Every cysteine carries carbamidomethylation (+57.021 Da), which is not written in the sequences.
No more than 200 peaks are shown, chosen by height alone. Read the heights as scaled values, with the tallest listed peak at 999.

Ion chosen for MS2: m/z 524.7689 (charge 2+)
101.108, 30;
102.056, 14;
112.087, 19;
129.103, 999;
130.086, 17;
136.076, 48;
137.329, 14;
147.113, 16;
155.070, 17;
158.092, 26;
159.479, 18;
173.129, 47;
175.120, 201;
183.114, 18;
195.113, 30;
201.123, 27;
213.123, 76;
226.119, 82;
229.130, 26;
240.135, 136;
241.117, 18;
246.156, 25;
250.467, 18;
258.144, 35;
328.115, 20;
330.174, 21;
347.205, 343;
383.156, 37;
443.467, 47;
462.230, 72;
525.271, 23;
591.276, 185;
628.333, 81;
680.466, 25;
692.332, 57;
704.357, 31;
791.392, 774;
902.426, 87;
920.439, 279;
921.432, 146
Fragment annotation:
* 175.120 = y1 +R
* 246.156 = y2 +A
* 347.205 = y3 +T
* 462.230 = y4 +D
* 591.276 = y5 +E
* 704.357 = y6 +I
* 791.392 = y7 +S
* 920.439 = y8 +E
* 258.144 = b2 +KE
* 158.092 = y1-NH3
* 229.130 = y2-NH3
* 330.174 = y3-NH3
* 902.426 = y8-H2O
* 240.135 = b2-H2O
* 241.117 = b2-NH3
* 101.108 = a1
* 173.129 = internal SI-CO
* 183.114 = internal SI-H2O
* 201.123 = internal SI
* 102.056 = imm E
* 112.087 = imm R-NH3
Suggested sequence: KESIEDTAR
Estimated confidence: 99%
Modifications: none
Calculated mass: 1047.5197 Da
Bonds covered: 8 of 8
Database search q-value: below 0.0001
Observed mass: 1047.523 Da

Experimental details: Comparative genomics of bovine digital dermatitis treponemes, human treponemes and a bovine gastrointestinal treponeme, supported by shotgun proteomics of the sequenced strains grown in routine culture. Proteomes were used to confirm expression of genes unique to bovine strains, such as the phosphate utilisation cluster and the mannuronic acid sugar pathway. enzyme=trypsin. The peptides were measured on Q Exactive.